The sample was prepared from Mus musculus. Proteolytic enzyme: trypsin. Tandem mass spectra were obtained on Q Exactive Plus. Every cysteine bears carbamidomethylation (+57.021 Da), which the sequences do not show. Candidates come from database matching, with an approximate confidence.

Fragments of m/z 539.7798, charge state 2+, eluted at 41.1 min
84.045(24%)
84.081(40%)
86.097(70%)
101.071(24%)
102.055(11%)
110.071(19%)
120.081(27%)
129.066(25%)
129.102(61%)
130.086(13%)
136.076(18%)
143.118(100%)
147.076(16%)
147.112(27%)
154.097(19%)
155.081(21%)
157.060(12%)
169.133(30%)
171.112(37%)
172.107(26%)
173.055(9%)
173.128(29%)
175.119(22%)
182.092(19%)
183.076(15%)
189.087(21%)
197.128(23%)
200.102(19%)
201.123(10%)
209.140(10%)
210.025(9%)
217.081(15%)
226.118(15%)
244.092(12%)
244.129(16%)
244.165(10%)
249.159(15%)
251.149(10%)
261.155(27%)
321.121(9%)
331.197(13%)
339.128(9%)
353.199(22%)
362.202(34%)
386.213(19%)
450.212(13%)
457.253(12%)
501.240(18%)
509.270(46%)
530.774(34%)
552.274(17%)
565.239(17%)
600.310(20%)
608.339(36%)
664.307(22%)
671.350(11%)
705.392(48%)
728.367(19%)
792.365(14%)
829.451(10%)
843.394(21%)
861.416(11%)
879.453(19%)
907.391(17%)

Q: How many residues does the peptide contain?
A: Residues: 10.

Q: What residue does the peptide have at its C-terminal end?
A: Lysine, symbol K.

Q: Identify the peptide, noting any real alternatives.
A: {"QASSPVFTNK": 0.99}

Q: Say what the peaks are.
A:
mz,ion
84.045,imm Q-NH3
84.081,imm K-NH3
101.071,a1
120.081,imm F
129.102,y1-H2O
130.086,y1-NH3
147.112,y1
172.107,a2
182.092,b2-H2O
183.076,b2-NH3
200.102,b2
244.129,y2-NH3
261.155,y2
353.199,y6++
362.202,y3
509.270,y4
530.774,precursor-H2O++
552.274,b6-H2O
608.339,y5
705.392,y6
879.453,y8

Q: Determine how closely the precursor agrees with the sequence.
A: The calculated m/z is 539.7800, so the error is -0.4 ppm.

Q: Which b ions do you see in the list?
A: b2.

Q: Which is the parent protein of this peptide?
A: Leucine zipper protein 1 (Luzp1, Q8R4U7), residues 421 to 430; it is shared, with other genes numbering 1.